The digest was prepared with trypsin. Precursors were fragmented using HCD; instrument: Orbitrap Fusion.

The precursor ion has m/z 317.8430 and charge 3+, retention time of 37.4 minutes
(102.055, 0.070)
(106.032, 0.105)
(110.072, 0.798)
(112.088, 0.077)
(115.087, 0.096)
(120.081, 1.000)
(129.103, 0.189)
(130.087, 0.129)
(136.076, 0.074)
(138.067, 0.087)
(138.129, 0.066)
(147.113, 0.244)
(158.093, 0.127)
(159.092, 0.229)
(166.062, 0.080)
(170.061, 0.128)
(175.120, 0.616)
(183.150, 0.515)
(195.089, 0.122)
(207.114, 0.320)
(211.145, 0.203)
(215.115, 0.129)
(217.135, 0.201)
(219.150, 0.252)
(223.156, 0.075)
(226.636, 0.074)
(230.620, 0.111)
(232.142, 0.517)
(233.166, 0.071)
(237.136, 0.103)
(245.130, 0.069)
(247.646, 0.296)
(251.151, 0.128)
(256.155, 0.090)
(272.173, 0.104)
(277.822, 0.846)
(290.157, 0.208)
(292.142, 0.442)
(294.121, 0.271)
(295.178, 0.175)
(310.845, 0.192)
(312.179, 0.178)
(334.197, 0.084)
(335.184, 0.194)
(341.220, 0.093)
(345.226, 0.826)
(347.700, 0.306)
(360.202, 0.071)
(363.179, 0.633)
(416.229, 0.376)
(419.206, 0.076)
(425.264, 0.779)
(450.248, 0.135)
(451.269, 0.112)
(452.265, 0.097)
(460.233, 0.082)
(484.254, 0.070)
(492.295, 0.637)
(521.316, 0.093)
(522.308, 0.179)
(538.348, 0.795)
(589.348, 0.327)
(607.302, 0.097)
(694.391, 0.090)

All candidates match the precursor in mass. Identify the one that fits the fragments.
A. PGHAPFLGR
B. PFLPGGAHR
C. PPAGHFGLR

Answer: A, PGHAPFLGR. Matches among the b and y ions: 11 for A, 3 for B and 6 for C.

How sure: 0.99
Peak assignments: imm(H) = 110.072, imm(R-NH3) = 112.088, imm(F) = 120.081, y_1-NH3 = 158.093, y_1 = 175.120, GH internal = 195.089, y_2-NH3 = 215.115, PF-CO internal = 217.135, b_5^2+ = 230.620, y_2 = 232.142, PF internal = 245.130, b_3 = 292.142, y_5^2+ = 295.178, a_4 = 335.184, y_3 = 345.226, b_4 = 363.179, b_5 = 460.233, y_4 = 492.295, y_5 = 589.348, b_6 = 607.302